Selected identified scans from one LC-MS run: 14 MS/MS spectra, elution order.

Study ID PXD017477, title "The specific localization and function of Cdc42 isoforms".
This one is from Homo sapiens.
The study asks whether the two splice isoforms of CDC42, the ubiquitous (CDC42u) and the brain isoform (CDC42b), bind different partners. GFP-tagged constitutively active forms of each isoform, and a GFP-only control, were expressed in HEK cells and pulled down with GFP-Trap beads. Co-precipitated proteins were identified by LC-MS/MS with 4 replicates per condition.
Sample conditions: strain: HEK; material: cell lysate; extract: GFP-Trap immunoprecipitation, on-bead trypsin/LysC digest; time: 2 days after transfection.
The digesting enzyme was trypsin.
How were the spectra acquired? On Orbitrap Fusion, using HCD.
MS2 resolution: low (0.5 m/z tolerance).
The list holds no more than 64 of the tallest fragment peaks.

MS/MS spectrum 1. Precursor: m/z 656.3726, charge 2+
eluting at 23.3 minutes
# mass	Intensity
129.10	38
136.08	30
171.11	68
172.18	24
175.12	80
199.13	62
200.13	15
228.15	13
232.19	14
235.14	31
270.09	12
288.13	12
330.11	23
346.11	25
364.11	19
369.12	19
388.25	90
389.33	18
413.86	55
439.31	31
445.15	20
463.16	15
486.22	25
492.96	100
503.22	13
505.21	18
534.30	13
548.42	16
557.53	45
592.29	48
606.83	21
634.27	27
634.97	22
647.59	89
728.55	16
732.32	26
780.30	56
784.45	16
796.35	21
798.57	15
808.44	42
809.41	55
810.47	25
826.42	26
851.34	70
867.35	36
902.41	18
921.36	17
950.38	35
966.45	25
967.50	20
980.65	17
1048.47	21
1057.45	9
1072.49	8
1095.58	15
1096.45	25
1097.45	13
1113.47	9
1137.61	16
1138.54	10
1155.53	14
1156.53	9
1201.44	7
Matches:
  VVEGTPLIDGRR (almost certain, 99%)
Explained peaks: {"a2": 171.11, "y1": 175.12, "b2": 199.13, "y3": 388.25, "y3 isotope": 389.33, "y7++": 413.86, "b5": 486.22, "y9++": 492.96, "y4": 503.22, "y10++": 557.53, "y11++": 606.83, "parent-H2O++": 647.59, "b8": 809.41, "b8 isotope": 810.47, "y7": 826.42, "y10-H2O": 1095.58, "y10": 1113.47, "b11": 1137.61, "b11 isotope": 1138.54}

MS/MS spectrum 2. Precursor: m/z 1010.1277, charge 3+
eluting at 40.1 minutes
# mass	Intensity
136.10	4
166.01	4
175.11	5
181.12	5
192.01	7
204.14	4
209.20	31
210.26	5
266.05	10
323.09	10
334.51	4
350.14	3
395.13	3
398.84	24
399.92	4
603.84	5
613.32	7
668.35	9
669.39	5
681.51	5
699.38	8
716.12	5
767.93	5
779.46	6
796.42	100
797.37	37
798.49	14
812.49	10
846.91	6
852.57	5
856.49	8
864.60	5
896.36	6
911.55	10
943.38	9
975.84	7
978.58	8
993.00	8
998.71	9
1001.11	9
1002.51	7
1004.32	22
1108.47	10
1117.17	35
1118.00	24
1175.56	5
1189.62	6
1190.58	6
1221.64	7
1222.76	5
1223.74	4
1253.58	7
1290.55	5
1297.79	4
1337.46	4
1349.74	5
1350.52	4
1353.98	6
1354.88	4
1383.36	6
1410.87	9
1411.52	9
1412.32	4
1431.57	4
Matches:
  AHGGPNFMMHSGISQASEYDDPPGLREK (highly likely, 90%)
Explained peaks: {"Imm-Y": 136.10, "a2": 181.12, "b2": 209.20, "b3": 266.05, "b4": 323.09, "y6++": 350.14, "y7++": 398.84, "b19+++": 668.35, "y6": 699.38, "b15-H2O++": 767.93, "y7-NH3": 779.46, "y7": 796.42, "y7 isotope": 797.37, "b16++": 812.49, "y8 or b18-H2O++": 911.55, "b9": 943.38, "b19-H2O++": 993.00, "parent-H2O+++": 1004.32, "b21++": 1117.17, "y10": 1189.62, "y10 isotope": 1190.58, "b13": 1337.46, "y26++": 1410.87}

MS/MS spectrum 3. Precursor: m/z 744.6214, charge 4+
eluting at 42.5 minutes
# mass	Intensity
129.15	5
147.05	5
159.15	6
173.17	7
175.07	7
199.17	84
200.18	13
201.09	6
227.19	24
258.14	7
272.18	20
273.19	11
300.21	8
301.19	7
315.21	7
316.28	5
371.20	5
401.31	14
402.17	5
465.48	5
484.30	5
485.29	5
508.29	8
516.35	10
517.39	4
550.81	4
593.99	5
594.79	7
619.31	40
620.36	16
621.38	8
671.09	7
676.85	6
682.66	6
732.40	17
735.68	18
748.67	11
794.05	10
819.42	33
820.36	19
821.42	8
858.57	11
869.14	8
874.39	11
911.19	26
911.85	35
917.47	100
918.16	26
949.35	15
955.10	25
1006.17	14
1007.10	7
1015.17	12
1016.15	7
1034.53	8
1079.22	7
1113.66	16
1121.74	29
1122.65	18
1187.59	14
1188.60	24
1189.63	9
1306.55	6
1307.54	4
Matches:
  LIEQIHPSKDENQHSNASQSLCDIIR (highly likely, 90%)
Explained peaks: {"y1": 175.07, "a2": 199.17, "b2": 227.19, "y3": 401.31, "y3 isotope": 402.17, "b4": 484.30, "y4": 516.35, "y4 isotope": 517.39, "y5": 619.31, "y5 isotope": 620.36, "y6": 732.40, "y21+++": 794.05, "y7": 819.42, "y7 isotope": 820.36, "y23+++": 874.39, "y24+++": 917.47, "y25+++": 955.10, "b18-H2O++": 1006.17, "b18++": 1015.17, "y9": 1034.53, "b19++": 1079.22, "b20-H2O++": 1113.66, "y20++": 1121.74, "y12": 1306.55, "y12 isotope": 1307.54}

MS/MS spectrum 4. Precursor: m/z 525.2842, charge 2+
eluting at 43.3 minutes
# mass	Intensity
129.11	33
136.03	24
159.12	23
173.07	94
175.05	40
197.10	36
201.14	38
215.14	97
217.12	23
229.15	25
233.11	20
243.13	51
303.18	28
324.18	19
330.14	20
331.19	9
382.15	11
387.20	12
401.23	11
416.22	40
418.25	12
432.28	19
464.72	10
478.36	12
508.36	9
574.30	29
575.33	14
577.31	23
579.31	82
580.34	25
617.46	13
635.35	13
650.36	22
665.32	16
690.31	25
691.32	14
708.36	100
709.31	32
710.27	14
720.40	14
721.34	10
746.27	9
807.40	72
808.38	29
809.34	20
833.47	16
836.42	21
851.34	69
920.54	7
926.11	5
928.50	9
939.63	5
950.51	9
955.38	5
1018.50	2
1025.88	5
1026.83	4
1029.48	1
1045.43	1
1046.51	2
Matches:
  ELVEYLQR (almost certain, 99%)
Explained peaks: {"Imm-Y": 136.03, "y1": 175.05, "a2": 215.14, "b2": 243.13, "y2": 303.18, "b3-H2O": 324.18, "y3": 416.22, "y4": 579.31, "y4 isotope": 580.34, "y5-H2O": 690.31, "y5": 708.36, "y5 isotope": 709.31, "y6": 807.40, "y6 isotope": 808.38, "y7": 920.54}

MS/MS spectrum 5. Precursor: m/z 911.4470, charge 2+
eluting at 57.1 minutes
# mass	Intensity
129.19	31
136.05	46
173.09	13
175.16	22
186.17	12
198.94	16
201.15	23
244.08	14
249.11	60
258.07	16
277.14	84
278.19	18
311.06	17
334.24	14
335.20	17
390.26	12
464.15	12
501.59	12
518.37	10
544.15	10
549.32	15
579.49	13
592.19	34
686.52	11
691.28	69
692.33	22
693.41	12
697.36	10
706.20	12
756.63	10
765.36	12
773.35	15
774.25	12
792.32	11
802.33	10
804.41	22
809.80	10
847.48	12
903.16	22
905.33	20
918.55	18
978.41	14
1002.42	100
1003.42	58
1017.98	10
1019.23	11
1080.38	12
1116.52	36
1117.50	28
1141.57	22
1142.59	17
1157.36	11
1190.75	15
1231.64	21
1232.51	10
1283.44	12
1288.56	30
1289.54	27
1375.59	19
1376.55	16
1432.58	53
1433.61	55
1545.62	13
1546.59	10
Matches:
  YLIGSGDNPTIVQEGCR (highly likely, 90%)
Explained peaks: {"y1": 175.16, "a2": 249.11, "b2": 277.14, "y3": 335.20, "b3": 390.26, "y4": 464.15, "y5": 592.19, "y6": 691.28, "y6 isotope": 692.33, "b7": 706.20, "y15++": 773.35, "a8": 792.32, "b8-H2O": 802.33, "y7": 804.41, "y8": 905.33, "y9": 1002.42, "y9 isotope": 1003.42, "y10": 1116.52, "y10 isotope": 1117.50, "y11": 1231.64, "y11 isotope": 1232.51, "y12": 1288.56, "y12 isotope": 1289.54, "y13": 1375.59, "y13 isotope": 1376.55, "y14": 1432.58, "y14 isotope": 1433.61, "y15": 1545.62, "y15 isotope": 1546.59}

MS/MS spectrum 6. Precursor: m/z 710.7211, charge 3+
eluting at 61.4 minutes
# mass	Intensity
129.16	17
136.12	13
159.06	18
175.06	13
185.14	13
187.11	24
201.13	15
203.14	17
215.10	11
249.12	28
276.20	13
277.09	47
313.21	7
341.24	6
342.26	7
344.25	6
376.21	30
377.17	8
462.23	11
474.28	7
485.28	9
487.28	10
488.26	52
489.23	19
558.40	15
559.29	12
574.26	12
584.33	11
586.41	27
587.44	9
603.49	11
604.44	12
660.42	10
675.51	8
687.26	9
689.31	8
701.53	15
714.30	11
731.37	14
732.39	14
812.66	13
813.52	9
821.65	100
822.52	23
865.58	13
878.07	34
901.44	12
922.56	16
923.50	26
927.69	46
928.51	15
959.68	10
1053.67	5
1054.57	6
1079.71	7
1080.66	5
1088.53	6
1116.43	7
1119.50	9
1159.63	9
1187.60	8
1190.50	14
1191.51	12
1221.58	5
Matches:
  FEVIPQSIRLEDLKADEK (highly likely, 90%)
Explained peaks: {"y1-H2O": 129.16, "a2": 249.12, "y2": 276.20, "b2": 277.09, "b3": 376.21, "b3 isotope": 377.17, "y4": 462.23, "y8++": 474.28, "b5": 586.41, "b5 isotope": 587.44, "b6 or b12++": 714.30, "y14++": 821.65, "y15++": 878.07, "y16++": 927.69, "b9-NH3": 1053.67}

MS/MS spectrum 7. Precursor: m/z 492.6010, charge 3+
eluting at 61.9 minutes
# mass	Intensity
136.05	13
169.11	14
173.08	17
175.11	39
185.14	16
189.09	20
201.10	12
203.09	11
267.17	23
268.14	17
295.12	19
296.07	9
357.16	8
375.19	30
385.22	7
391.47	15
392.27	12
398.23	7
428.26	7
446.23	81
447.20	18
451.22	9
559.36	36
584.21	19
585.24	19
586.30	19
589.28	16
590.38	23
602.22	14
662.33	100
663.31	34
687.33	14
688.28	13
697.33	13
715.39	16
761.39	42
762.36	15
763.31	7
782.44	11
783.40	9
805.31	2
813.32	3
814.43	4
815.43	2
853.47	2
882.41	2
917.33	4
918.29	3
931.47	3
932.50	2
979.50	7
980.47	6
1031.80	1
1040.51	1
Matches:
  IGEGSTGIVCIATVR (highly likely, 90%)
Explained peaks: {"y1": 175.11, "y3": 375.19, "y4-H2O": 428.26, "y4": 446.23, "y4 isotope": 447.20, "y5": 559.36, "b7-H2O": 584.21, "y12++": 589.28, "b7": 602.22, "y6": 662.33, "y6 isotope": 663.31, "b8-H2O": 697.33, "b8": 715.39, "y7": 761.39, "y7 isotope": 762.36, "b9": 814.43, "b9 isotope": 815.43, "b10": 917.33, "b10 isotope": 918.29, "y9": 931.47, "y9 isotope": 932.50}

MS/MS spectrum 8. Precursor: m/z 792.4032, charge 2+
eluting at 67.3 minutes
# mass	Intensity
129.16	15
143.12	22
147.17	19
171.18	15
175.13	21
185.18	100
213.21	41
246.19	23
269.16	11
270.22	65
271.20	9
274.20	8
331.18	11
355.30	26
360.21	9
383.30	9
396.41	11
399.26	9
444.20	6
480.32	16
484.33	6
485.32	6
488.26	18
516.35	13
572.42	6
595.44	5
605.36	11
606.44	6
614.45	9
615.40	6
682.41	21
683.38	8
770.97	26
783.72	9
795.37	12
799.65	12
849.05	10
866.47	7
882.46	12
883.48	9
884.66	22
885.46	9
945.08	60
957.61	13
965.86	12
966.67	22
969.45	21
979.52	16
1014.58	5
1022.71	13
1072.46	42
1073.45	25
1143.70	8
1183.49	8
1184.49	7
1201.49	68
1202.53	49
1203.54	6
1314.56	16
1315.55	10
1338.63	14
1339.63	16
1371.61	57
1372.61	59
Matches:
  VIGIECSSISDYAVK (highly likely, 90%)
Explained peaks: {"y1-H2O": 129.16, "y1": 147.17, "a2": 185.18, "b2": 213.21, "y2": 246.19, "b3": 270.22, "a4": 355.30, "b4": 383.30, "y4": 480.32, "a5": 484.33, "y5": 595.44, "y6": 682.41, "y6 isotope": 683.38, "parent-H2O++": 783.72, "y7": 795.37, "y8": 882.46, "y8 isotope": 883.48, "y9": 969.45, "y10": 1072.46, "y10 isotope": 1073.45, "y11-H2O": 1183.49, "y11": 1201.49, "y11 isotope": 1202.53, "y12": 1314.56, "y12 isotope": 1315.55, "b13": 1338.63, "y13": 1371.61, "y13 isotope": 1372.61}

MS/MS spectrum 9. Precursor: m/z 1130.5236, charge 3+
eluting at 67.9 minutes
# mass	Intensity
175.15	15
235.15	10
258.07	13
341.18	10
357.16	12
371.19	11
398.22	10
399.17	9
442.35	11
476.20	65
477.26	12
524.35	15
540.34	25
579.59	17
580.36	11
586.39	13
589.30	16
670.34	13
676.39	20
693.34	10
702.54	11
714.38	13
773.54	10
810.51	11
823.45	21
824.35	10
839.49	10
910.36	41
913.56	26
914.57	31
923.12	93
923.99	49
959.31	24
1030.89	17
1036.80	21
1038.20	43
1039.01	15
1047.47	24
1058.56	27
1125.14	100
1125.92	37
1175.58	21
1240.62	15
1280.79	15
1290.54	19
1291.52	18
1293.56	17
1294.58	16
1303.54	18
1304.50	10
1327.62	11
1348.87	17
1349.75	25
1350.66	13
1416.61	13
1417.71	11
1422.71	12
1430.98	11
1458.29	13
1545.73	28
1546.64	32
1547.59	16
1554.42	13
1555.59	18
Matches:
  VSNTQYHEVMNLEPENTLDQHSFSLPTCR (highly likely, 90%)
Explained peaks: {"y1": 175.15, "y4": 476.20, "y4 isotope": 477.26, "y9++": 524.35, "y14+++": 540.34, "y5": 589.30, "y6": 676.39, "b6": 693.34, "y12++": 702.54, "b13++": 773.54, "y7": 823.45, "y7 isotope": 824.35, "y8": 910.36, "y16++": 923.12, "b8": 959.31, "b27+++": 1038.20, "y9": 1047.47, "b9": 1058.56, "y10": 1175.58, "b21++": 1240.62, "y22++": 1280.79, "y11": 1290.54, "y11 isotope": 1291.52, "b11": 1303.54, "b11 isotope": 1304.50, "b12": 1416.61, "b12 isotope": 1417.71, "y24++": 1430.98, "b13": 1545.73, "b13 isotope": 1546.64}

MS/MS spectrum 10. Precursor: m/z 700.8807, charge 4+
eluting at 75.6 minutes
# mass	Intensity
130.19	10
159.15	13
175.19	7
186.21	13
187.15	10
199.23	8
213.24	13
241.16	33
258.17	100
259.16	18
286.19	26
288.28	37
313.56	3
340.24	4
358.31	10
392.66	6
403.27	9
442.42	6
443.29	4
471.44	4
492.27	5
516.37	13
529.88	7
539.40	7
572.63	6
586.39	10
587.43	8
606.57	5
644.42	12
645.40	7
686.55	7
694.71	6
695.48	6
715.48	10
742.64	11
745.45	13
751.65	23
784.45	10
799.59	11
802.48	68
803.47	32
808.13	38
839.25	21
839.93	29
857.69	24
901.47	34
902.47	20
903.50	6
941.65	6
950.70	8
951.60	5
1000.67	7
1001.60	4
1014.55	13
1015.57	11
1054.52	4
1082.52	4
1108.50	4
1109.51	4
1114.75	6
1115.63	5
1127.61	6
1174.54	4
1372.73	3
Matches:
  WVPEITHHCPKTPFLLVGTQIDLR (highly likely, 90%)
Explained peaks: {"Imm-W": 159.15, "y1": 175.19, "a2": 258.17, "b2": 286.19, "y2": 288.28, "y3": 403.27, "y4": 516.37, "y5": 644.42, "b12++": 715.48, "y6": 745.45, "y7-H2O": 784.45, "y7": 802.48, "y7 isotope": 803.47, "y22+++": 839.25, "y8": 901.47, "y8 isotope": 902.47, "b16-H2O++": 941.65, "b16++": 950.70, "y9": 1014.55, "y9 isotope": 1015.57, "y10": 1127.61}

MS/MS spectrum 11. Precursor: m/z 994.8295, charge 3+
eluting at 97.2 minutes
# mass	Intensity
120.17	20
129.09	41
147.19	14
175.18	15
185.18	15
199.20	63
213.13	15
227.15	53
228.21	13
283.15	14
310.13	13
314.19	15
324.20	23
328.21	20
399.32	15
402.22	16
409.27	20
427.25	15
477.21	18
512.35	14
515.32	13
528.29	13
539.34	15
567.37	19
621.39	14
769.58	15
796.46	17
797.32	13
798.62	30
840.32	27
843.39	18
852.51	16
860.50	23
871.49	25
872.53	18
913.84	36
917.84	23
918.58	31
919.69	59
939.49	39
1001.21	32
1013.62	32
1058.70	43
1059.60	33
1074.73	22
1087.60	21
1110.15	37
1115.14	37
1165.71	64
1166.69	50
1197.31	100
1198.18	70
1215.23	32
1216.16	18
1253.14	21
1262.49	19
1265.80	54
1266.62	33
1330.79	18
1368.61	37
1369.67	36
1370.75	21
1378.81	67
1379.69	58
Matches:
  LLPETVTIDSERNPSEYVVCFLGGSEK (highly likely, 90%)
Explained peaks: {"Imm-F": 120.17, "y1-H2O": 129.09, "y1": 147.19, "a2": 199.20, "b2": 227.15, "b3": 324.20, "y4-H2O": 402.22, "y5": 477.21, "y8": 840.32, "y25+++": 919.69, "y9": 939.49, "y18++": 1001.21, "b18-H2O++": 1013.62, "y19++": 1058.70, "y20++": 1115.14, "y21++": 1165.71, "b21++": 1197.31, "y22++": 1215.23, "y23++": 1265.80, "y25++": 1378.81}

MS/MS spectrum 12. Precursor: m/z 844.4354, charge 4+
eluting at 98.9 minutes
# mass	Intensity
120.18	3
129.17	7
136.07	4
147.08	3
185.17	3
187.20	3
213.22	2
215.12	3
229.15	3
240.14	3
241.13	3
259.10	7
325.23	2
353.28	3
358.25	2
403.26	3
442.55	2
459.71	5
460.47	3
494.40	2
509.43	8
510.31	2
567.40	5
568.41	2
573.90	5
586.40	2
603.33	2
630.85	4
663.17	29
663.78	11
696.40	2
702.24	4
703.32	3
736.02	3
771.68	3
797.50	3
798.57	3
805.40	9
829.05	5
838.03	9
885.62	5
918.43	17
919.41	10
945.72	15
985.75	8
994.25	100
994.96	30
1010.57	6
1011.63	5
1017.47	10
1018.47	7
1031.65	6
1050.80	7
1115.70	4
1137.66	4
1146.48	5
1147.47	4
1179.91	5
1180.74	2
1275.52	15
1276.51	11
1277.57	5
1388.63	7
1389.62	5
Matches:
  RWMEVCLVEELPPTTELEEGLRNGVYLAK (highly likely, 90%)
Explained peaks: {"Imm-Y": 136.07, "y1": 147.08, "b2-H2O": 325.23, "b6++": 403.26, "b7++": 459.71, "y4": 494.40, "b9++": 573.90, "b4": 603.33, "y18+++": 663.17, "b5": 702.24, "b6": 805.40, "b7": 918.43, "b7 isotope": 919.41, "y17++": 945.72, "y18++": 994.25, "b8": 1017.47, "b8 isotope": 1018.47, "b9": 1146.48, "b9 isotope": 1147.47, "b10": 1275.52, "b10 isotope": 1276.51, "b11": 1388.63, "b11 isotope": 1389.62}

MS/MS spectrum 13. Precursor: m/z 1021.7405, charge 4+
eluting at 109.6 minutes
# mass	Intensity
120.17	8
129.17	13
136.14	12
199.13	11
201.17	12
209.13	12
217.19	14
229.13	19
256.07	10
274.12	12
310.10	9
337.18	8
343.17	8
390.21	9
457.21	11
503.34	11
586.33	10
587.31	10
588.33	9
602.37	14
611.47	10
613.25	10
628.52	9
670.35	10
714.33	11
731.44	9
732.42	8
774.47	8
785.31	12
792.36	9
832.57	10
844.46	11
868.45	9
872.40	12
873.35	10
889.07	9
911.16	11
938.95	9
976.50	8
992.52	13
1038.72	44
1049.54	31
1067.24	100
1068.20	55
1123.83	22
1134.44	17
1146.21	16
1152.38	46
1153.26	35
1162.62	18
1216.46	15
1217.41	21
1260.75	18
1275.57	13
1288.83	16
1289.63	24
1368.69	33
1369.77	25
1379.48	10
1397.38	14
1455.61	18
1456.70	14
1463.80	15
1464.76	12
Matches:
  AHQFEGDSFDSASEGSEGLGPCVLSLSTLIGTVAETSKEK (highly likely, 90%)
Explained peaks: {"Imm-F": 120.17, "y1-H2O": 129.17, "b2": 209.13, "b3": 337.18, "b11++": 611.47, "b5": 613.25, "b6": 670.35, "y7-H2O or b15-H2O++": 774.47, "b7": 785.31, "y7": 792.36, "y16++": 832.57, "b8": 872.40, "y17++": 889.07, "b19++": 976.50, "y9": 992.52, "y20++": 1038.72, "y10": 1049.54, "y21++": 1067.24, "y22++": 1123.83, "b10": 1134.44, "y23++": 1152.38, "y11": 1162.62, "y12 or b12-NH3": 1275.57, "y26++": 1288.83, "b13": 1379.48, "y14": 1463.80, "y14 isotope": 1464.76}

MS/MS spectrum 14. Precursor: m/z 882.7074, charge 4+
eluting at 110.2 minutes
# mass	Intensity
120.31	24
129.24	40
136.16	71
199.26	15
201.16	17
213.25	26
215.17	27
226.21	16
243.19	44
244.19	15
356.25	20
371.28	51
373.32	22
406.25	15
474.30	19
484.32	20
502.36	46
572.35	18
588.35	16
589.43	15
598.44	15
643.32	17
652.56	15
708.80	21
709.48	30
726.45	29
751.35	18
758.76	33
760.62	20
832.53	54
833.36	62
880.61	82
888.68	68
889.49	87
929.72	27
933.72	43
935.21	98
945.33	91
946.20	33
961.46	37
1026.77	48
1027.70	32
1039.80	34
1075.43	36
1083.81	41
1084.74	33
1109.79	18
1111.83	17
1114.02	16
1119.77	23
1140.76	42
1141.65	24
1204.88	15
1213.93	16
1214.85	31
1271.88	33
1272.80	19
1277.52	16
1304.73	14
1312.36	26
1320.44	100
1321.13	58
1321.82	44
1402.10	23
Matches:
  LEQLNQYPDFNNYLIFVLTKLKSEDEPTR (almost certain, 99%)
Explained peaks: {"Imm-F": 120.31, "Imm-Y": 136.16, "a2": 215.17, "b2": 243.19, "y3-NH3": 356.25, "b3": 371.28, "y3": 373.32, "b4": 484.32, "y4": 502.36, "b5": 598.44, "y11++": 652.56, "b6": 726.45, "y13++": 758.76, "y7": 833.36, "y22+++": 880.61, "y15++": 888.68, "b7": 889.49, "b15++": 933.72, "y23+++": 935.21, "y16++": 945.33, "y8": 961.46, "y17++": 1026.77, "y18++": 1083.81, "y19++": 1140.76, "y21++": 1271.88, "y22++": 1320.44, "y23++": 1402.10}